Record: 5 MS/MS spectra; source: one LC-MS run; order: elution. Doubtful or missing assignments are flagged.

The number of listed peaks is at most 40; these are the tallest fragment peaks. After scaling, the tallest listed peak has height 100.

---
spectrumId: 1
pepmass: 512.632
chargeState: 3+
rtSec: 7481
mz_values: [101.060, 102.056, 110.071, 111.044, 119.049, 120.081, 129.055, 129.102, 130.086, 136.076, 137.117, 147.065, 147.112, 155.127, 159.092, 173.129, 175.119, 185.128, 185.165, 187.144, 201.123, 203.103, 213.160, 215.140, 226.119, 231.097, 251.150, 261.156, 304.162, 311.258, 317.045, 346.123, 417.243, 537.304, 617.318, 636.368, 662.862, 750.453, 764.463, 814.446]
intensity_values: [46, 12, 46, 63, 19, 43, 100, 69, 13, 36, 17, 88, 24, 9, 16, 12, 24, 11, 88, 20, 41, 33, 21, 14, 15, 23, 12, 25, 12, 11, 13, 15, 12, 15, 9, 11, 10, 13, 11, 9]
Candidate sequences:
* VLTEDTLKVYLNK | 0.99
Molecular formula: C70H118N16O22 | Cleavages seen: 6 of 12 | Taxon: Homo sapiens | Precursor neutral mass: 1534.874 Da | Order not shown by the fragments: V1-L2, T3-L7, Y10-L11
Annotation: y1 147.11 | y2 261.16 | y4 537.30 | y5 636.37 | y6 764.46 | b2 213.16 | y1-H2O 129.10 | y1-NH3 130.09 | a2 185.17 | TED internal 346.12 | immonium E 102.06 | immonium Y 136.08

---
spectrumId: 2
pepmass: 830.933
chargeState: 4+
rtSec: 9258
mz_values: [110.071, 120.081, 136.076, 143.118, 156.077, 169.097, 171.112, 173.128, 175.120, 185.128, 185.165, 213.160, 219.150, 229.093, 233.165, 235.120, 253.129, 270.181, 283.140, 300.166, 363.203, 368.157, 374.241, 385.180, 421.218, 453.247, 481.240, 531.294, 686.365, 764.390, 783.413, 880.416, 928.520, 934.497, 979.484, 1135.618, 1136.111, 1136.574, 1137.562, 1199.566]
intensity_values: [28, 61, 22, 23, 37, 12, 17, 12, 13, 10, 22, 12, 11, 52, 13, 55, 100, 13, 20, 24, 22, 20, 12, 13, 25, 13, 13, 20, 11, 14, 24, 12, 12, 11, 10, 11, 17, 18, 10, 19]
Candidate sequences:
* GGNVGIN(deam)SFGFGGSNVHIILRPNTQPPPAPAPH | 0.35
* GGNVGINSFGFGGSN(deam)VHIILRPNTQPPPAPAPH | 0.30
* GGNVGINSFGFGGSNVHIILRPNTQPPPAPAPH isolated at M+1 | 0.20
Taxon: Homo sapiens | Precursor neutral mass: 3319.703 Da
Annotation, taking the likeliest candidate: y1 156.08 | y2 253.13 | y4 421.22 | y7 686.37 | y8 783.41 | y17²⁺ 928.52 | y22²⁺ 1135.62 | b3 229.09 | b5 385.18 | y2-H2O 235.12 | b5-NH3 368.16 | b6-NH3 481.24 | GI-CO internal 143.12 | PA internal 169.10 | GI internal 171.11 | VGI internal 270.18 | PPPA internal 363.20 | PPPAPA internal 531.29 | immonium H 110.07 | immonium F 120.08 | y22²⁺+i 1136.11

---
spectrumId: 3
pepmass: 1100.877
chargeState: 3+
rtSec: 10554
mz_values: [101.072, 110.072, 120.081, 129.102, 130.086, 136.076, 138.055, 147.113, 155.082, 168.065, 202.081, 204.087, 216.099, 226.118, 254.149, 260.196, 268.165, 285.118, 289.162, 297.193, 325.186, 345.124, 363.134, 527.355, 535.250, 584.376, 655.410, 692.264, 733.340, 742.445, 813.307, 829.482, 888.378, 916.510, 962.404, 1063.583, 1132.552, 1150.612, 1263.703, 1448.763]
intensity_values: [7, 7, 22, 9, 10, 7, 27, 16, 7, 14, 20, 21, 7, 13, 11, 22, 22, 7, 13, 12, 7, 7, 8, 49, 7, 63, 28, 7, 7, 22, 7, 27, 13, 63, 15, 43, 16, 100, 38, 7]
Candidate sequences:
* NSTGGSSSGGGIGLTLGGTM(ox)GSNALSFSSSAGPGLLK | 0.90
Molecular formula: C136H226N40O53S | Cleavages seen: 14 of 36 | Taxon: Homo sapiens | Precursor neutral mass: 3299.609 Da | Order not shown by the fragments: N1-S2, T3-I12, G13-S22, N23-A24, P33-L35
Annotation: y1 147.11 | y2 260.20 | y5 527.36 | y6 584.38 | y7 655.41 | y8 742.45 | y9 829.48 | y10 916.51 | y11 1063.58 | y12 1150.61 | y13 1263.70 | y15 1448.76 | b2 202.08 | b12 962.40 | y1-H2O 129.10 | y1-NH3 130.09 | b3-H2O 285.12 | GP internal 155.08 | TGG internal 216.10 | AGP internal 226.12 | PGL internal 268.17 | GPGL internal 325.19 | GGTM(ox) internal 363.13 | immonium F 120.08

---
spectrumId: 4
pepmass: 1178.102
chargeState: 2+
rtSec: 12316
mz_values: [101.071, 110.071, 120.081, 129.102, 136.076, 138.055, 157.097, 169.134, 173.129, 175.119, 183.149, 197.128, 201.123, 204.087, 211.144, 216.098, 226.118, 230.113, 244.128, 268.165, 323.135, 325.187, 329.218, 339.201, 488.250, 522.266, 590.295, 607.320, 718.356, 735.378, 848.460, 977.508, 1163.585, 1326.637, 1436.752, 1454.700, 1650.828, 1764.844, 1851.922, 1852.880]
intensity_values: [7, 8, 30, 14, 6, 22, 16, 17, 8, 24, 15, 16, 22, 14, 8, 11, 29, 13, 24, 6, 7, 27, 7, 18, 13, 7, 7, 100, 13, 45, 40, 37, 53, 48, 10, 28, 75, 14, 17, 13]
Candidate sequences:
* GVSLFSNPVQYWEIQPSTFR | 0.99
Molecular formula: C110H159N27O31 | Cleavages seen: 13 of 19 | Taxon: Homo sapiens | Precursor neutral mass: 2354.189 Da | Order not shown by the fragments: G1-V2, L4-F5, P8-V9, P16-F19
Annotation: y1 175.12 | y5 607.32 | y6 735.38 | y7 848.46 | y8 977.51 | y9 1163.59 | y10 1326.64 | y11 1454.70 | y13 1650.83 | y14 1764.84 | y15 1851.92 | b2 157.10 | b3 244.13 | y5-NH3 590.30 | y6-NH3 718.36 | b3-H2O 226.12 | b4-H2O 339.20 | a2 129.10 | PV-CO internal 169.13 | SL-CO internal 173.13 | PV internal 197.13 | SL internal 201.12 | PVQ internal 325.19 | PVQY internal 488.25 | immonium Q 101.07 | immonium F 120.08 | immonium Y 136.08

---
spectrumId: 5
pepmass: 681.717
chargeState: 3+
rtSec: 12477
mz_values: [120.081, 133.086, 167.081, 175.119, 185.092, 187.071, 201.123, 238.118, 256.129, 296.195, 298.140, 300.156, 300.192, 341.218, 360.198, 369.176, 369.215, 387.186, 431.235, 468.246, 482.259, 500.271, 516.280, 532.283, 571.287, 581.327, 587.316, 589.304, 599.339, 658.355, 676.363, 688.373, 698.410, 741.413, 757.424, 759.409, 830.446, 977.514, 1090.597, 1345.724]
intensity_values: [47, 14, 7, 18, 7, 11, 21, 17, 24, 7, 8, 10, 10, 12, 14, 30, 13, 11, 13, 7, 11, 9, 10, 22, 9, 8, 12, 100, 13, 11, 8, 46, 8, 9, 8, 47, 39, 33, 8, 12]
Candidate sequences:
* ADLSLVVPSALFAAVGTAGQR | 0.99
Molecular formula: C91H151N25O28 | Cleavages seen: 17 of 20 | Taxon: Homo sapiens | Precursor neutral mass: 2042.129 Da | Order not shown by the fragments: A1-D2, P8-S9, G19-Q20
Annotation: y1 175.12 | y3 360.20 | y4 431.24 | y5 532.28 | y6 589.30 | y7 688.37 | y8 759.41 | y9 830.45 | y10 977.51 | y11 1090.60 | y12²⁺ 581.33 | y14 1345.72 | b2 187.07 | b3 300.16 | b4 387.19 | b5 500.27 | b6 599.34 | b7 698.41 | b4-H2O 369.18 | b5-H2O 482.26 | PS-H2O internal 167.08 | PS internal 185.09 | LS internal 201.12 | PSA-H2O internal 238.12 | PSA internal 256.13 | VVP internal 296.20 | SLV internal 300.19 | PSAL internal 369.22 | PSALF internal 516.28 | PSALFA internal 587.32 | immonium F 120.08

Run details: Organism: Homo sapiens. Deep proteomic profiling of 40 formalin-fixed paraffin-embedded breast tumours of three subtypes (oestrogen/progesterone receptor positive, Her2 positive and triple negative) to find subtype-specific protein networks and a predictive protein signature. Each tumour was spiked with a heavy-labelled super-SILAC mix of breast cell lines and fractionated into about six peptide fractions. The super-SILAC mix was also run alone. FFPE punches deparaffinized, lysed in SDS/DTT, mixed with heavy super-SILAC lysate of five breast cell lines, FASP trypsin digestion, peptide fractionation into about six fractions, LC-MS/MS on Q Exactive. Sample conditions: material: breast tumour tissue (FFPE) spiked with super-SILAC mix. MS/MS fragmentation: HCD.